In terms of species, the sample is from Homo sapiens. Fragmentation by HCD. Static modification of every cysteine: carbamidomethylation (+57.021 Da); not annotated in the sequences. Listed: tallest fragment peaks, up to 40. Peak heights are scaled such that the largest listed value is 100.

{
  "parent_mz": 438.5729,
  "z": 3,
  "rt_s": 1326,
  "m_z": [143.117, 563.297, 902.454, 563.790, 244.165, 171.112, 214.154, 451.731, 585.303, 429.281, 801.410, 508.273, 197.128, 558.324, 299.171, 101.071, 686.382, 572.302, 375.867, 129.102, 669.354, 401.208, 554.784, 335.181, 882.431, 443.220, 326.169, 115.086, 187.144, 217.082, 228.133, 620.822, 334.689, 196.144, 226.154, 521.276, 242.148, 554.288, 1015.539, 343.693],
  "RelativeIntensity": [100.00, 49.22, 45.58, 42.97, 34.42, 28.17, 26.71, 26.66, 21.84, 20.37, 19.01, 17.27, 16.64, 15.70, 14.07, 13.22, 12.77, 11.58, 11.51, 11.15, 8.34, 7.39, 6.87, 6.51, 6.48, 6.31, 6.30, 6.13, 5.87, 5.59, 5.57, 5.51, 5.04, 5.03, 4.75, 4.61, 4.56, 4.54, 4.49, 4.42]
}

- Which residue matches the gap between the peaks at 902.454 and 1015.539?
  Here the gap is 113.085, a match for leucine or isoleucine (L/I) with its residue mass of 113.084.

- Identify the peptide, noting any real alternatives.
  AVQITDQEGKPK
Match confidence: 0.99

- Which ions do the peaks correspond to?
  - immonium Q, 101.071
- y1-H2O, 129.102
- a2, 143.117
- b2, 171.112
- int QI-CO, 214.154
- int TD, 217.082
- y2-H2O, 226.154
- int VQ, 228.133
- int QI, 242.148
- y2, 244.165
- b3, 299.171
- y6-H2O++, 334.689
- y6-NH3++, 335.181
- y6++, 343.693
- y7++, 401.208
- y4, 429.281
- y8-NH3++, 443.220
- y8++, 451.731
- y9++, 508.273
- y5, 558.324
- y10-H2O++, 563.297
- y10-NH3++, 563.790
- y10++, 572.302
- y6-NH3, 669.354
- y6, 686.382
- y7, 801.410
- y8, 902.454
- y9, 1015.539

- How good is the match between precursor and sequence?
  Referenced to the computed m/z of 438.5735, the error is -1.4 ppm.

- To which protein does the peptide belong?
  Filamin-B (FLNB, O75369), residues 1553 to 1564.

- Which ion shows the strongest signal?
  The signal at m/z 143.117 is annotated a2: the first 2 residues (AV), charge 1+, minus CO.

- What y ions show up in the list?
  y2, y4, y5, y6, y7, y8, y9 and y10.